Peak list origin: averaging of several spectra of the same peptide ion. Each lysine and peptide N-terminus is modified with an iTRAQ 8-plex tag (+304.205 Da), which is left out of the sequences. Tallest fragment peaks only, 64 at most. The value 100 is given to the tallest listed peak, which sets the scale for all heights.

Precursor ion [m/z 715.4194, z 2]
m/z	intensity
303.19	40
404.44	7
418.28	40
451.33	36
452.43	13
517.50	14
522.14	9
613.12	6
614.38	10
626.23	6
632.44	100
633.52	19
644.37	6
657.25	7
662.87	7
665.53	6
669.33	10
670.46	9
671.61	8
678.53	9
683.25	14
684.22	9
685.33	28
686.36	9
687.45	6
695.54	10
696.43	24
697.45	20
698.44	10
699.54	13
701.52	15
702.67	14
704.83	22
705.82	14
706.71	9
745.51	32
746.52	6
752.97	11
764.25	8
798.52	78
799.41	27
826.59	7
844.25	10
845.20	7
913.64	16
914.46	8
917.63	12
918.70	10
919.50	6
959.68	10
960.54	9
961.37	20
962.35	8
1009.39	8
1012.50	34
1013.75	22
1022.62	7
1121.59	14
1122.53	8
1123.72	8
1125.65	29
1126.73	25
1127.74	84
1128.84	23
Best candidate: LVDLPGLDQR
ID confidence: secure
Calculated mass: 1428.8243 Da
Explained intensity: 50%
Protein's organism: Arabidopsis thaliana
Peak annotations: y2 (303.19); y3 or b1 (418.28); b2 (517.50); b3-H2O (614.38); b3 (632.44); b3 isotope (633.52); y6 (685.33); y6 isotope (686.36); b4 (745.51); b4 isotope (746.52); y7 (798.52); y7 isotope (799.41); y8 (913.64); y8 isotope (914.46); y9 (1012.50); b8 (1127.74); b8 isotope (1128.84)

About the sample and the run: The sample originates from Arabidopsis thaliana. Method used for fragmentation: CID. MS2 resolution: low (0.5 m/z tolerance).